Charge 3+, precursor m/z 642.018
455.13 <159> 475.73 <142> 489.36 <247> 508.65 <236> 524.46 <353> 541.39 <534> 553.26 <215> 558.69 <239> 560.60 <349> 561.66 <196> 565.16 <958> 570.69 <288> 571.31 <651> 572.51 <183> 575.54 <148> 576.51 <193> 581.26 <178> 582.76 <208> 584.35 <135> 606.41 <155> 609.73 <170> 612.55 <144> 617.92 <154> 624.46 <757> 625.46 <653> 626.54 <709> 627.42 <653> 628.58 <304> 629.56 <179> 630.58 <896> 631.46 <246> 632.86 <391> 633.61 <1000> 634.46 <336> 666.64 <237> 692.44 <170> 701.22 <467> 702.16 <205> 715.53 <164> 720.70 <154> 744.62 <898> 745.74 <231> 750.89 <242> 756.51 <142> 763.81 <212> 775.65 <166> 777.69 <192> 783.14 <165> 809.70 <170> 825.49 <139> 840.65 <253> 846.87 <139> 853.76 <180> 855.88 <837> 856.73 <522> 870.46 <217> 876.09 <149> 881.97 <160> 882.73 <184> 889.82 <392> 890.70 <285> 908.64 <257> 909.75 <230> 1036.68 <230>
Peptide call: VDPLVGDLVAGLQSAEGGVK (firm, 99%)
Formula: C84H142N22O29
Monoisotopic mass: 1923.0313 Da
Matched intensity: 20%
Residues whose order the peaks leave open: V1-D2, P3-V5, G6-L8, A10-G11, Q13-S14, G17-V19
Assigned peaks: 489.36 is y5; 560.60 is y6; 775.65 is y8; 558.69 is y12++; 701.22 is y15++; 855.88 is y18++; 524.46 is b5; 809.70 is b8; 908.64 is b9; 1036.68 is b11; 575.54 is b12++; 783.14 is b16++; 889.82 is b19++

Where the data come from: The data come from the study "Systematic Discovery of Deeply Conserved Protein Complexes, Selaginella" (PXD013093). Taxon: Selaginella moellendorffii. Sample details: run type: fraction series; material: green tissue; extract: native protein extract, size exclusion chromatography; fraction: SEC fraction 06. Cleaved with trypsin. Instrument used: Orbitrap Fusion Lumos. Fragment tolerance: 0.5 m/z.